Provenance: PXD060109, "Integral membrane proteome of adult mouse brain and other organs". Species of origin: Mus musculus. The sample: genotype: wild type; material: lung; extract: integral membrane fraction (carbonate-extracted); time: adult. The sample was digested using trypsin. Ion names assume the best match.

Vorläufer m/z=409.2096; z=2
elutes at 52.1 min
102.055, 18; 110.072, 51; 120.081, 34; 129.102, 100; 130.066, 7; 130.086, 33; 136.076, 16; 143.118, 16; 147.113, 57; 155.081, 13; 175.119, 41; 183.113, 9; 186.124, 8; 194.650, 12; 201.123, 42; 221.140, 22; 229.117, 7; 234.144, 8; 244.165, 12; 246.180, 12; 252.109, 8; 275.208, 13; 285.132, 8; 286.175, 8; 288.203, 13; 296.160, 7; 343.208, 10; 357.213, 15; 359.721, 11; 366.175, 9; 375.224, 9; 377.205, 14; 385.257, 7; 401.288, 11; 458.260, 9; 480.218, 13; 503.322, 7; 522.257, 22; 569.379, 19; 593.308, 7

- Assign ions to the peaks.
  102.055 (immonium E); 129.102 (y1-H2O); 130.086 (y1-NH3); 147.113 (y1); 155.081 (a2); 246.180 (y2); 296.160 (b3); 357.213 (y3-H2O); 375.224 (y3); 458.260 (y4-CH4SO); 522.257 (y4)

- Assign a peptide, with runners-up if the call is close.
  [-17.0265]-QALM[+15.9949]EVK (prob. 99%)

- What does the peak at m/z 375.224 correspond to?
  m/z 375.224: y3, the last 3 residues (EVK), charge 1+.

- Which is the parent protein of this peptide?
  Hexokinase-1 (Hk1, P17710), residues 538 to 544.